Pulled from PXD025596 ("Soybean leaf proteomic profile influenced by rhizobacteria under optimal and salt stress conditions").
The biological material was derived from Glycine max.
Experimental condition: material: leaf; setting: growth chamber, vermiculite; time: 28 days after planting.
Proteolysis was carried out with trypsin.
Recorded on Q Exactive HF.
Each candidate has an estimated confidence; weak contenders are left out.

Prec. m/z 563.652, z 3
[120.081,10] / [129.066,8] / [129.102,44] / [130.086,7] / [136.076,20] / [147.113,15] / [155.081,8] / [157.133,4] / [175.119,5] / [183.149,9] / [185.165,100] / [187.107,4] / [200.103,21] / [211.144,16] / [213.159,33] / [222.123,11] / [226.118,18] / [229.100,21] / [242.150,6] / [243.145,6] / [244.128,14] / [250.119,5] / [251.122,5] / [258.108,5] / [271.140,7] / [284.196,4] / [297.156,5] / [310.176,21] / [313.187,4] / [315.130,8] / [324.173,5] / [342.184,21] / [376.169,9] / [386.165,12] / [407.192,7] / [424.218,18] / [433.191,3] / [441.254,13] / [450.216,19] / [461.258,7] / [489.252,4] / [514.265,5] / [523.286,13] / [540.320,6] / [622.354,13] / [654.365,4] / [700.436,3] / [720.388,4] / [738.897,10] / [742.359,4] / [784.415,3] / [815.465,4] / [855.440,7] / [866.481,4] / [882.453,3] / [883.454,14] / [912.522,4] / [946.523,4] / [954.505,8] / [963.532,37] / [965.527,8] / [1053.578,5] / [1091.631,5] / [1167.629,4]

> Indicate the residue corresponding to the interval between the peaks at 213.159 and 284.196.
The spacing comes out at 71.037. That corresponds to alanine (A), residue mass 71.037.

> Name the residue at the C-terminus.
Lysine, written K.

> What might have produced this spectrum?
VIAGAADKPMIVVNYK
Estimated probability: 99%

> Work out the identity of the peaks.
- 129.066: int. AG
- 129.102: y1-18
- 130.086: y1-17
- 136.076: imm(Y)
- 147.113: y1
- 185.165: a2
- 200.103: int. AGA
- 213.159: b2
- 229.100: int. PM
- 242.150: int. IAG
- 244.128: int. DK
- 258.108: int. AAD
- 271.140: int. AGAA
- 284.196: b3
- 310.176: y2
- 313.187: int. VVN
- 315.130: int. GAAD
- 342.184: int. PMI
- 407.192: y3-17
- 424.218: y3
- 441.254: int. PMIV
- 523.286: y4
- 540.320: int. PMIVV
- 622.354: y5
- 654.365: int. PMIVVN
- 738.897: y14^2+
- 866.481: y7
- 954.505: b10
- 963.532: y8
- 1091.631: y9

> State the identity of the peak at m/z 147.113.
m/z 147.113 = y1; the last residue (K), charge 1+.

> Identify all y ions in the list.
y1, y2, y3, y4, y5, y7, y8, y9 and y14.